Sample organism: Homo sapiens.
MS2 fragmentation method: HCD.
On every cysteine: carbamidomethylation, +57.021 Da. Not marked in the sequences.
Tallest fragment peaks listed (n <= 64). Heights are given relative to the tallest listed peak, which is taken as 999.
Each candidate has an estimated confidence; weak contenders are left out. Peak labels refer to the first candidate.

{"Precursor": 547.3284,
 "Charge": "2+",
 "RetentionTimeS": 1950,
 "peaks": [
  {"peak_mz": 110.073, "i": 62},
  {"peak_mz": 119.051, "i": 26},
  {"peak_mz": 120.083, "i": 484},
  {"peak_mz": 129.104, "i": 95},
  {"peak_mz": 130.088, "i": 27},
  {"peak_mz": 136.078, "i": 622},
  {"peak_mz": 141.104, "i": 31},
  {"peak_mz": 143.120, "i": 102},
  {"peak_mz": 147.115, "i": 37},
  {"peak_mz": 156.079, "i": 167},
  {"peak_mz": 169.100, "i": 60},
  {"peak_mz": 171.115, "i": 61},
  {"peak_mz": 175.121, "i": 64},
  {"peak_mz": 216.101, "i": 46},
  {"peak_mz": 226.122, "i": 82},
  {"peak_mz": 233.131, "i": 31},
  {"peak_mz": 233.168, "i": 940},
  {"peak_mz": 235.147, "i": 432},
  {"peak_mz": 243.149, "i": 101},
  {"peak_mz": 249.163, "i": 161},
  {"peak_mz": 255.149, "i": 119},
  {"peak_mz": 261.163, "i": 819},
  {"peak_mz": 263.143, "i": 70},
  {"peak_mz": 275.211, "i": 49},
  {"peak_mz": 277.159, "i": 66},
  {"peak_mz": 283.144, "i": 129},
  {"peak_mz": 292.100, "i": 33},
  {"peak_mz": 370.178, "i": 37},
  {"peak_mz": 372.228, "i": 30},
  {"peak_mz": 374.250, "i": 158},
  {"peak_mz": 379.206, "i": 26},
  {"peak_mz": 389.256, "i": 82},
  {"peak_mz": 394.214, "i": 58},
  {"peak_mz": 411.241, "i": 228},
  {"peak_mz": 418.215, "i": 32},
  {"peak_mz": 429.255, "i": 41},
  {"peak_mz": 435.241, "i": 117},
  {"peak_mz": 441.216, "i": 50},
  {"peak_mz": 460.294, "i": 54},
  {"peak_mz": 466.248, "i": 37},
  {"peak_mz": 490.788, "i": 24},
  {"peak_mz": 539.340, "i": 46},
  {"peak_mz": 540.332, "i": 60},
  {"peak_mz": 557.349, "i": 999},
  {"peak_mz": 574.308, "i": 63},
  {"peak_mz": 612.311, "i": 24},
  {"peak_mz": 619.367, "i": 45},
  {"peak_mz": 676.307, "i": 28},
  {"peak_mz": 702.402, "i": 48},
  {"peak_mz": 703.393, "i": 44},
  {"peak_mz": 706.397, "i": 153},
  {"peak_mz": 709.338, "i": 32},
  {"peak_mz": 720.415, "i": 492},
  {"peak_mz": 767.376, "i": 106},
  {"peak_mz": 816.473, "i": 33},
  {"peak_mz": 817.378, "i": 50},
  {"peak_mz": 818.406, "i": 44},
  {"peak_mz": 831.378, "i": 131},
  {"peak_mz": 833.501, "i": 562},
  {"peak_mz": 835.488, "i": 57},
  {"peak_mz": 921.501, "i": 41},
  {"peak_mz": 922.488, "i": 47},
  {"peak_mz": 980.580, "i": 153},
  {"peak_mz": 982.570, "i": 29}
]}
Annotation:
- y(1) +K, 147.115
- y(2) +K, 275.211
- y(3) +N, 389.256
- y(4) +A, 460.294
- y(5) +P, 557.349
- y(6) +Y, 720.415
- y(7) +L, 833.501
- y(8) +F, 980.580
- y(8)(2+), 490.788
- b(2) +IF, 261.163
- b(3) +L, 374.250
- y(1)-H2O, 129.104
- y(1)-NH3, 130.088
- y(3)-NH3, 372.228
- y(6)-NH3, 703.393
- y(7)-NH3, 816.473
- a(2), 233.168
- PA-CO internal, 141.104
- PA internal, 169.100
- NK internal, 243.149
- LY-CO internal, 249.163
- LY internal, 277.159
- PAN internal, 283.144
- PANK internal, 411.241
- imm. F, 120.083
- imm. Y, 136.078
Ranking:
1. IFLYPANKK | very high, 99%
Modified residues: none
Theoretical neutral mass: 1092.6332 Da
Error: +8.3 ppm
Bond coverage: 8 of 8
Taxon: Homo sapiens
Neutral mass: 1092.642 Da